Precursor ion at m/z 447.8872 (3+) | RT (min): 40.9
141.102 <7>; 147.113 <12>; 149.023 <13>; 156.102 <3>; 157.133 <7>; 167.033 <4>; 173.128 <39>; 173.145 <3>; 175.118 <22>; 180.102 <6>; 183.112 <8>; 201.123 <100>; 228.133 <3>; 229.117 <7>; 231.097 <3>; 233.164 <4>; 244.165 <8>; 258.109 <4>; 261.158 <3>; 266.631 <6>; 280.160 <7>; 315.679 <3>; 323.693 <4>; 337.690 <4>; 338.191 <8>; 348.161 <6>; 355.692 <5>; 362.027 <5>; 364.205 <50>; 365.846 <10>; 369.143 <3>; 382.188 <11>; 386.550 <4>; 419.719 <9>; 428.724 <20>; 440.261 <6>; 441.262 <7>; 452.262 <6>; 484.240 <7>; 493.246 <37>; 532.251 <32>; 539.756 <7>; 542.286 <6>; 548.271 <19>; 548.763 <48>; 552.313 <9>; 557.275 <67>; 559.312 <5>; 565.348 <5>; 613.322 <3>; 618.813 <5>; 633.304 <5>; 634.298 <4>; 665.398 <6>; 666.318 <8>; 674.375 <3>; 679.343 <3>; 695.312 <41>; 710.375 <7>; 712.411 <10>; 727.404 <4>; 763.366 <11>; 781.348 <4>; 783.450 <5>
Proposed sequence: DLQEEPAPMRR
Certainty: almost certain
Alternatives: nothing close
Modified residues: none; Monoisotopic mass: 1340.6507 Da; Intensity explained: 55%; Bond coverage: 7 of 10; Protein: Leucine-rich PPR motif-containing protein, mitochondrial (Lrpprc, G3GV47); Residues: 67-77; Stretches of unproven order: D1-L2, P8-R10
Annotated peaks: 175.118 -> y(1), 201.123 -> a(2), 229.117 -> b(2), 258.109 -> int(QE), 280.160 -> y(4)(2+), 315.679 -> y(5)(2+), 355.692 -> y(6)-NH3(2+), 364.205 -> y(6)(2+), 419.719 -> y(7)-H2O(2+), 428.724 -> y(7)(2+), 484.240 -> y(8)-H2O(2+), 493.246 -> y(8)(2+), 542.286 -> y(4)-NH3, 548.271 -> y(9)-H2O(2+), 548.763 -> y(9)-NH3(2+), 557.275 -> y(9)(2+), 559.312 -> y(4), 613.322 -> y(5)-NH3, 710.375 -> y(6)-NH3, 727.404 -> y(6)
Probably co-isolated: LAFIAHPK/2 at m/z 448.77, with 147.113 -> y(1), 244.165 -> y(2), 452.262 -> y(4), 565.348 -> y(5), 712.411 -> y(6), 783.450 -> y(7)

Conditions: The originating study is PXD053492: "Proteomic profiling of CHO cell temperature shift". The sample analysed here came from Cricetulus griseus. Recorded for this sample: strain: CHO-K1 (monoclonal antibody producing); material: cells; medium: SFM-II; treatment: temperature shift to 31 °C. enzyme=trypsin. The instrument in this experiment was Orbitrap Eclipse; ions were fragmented by HCD.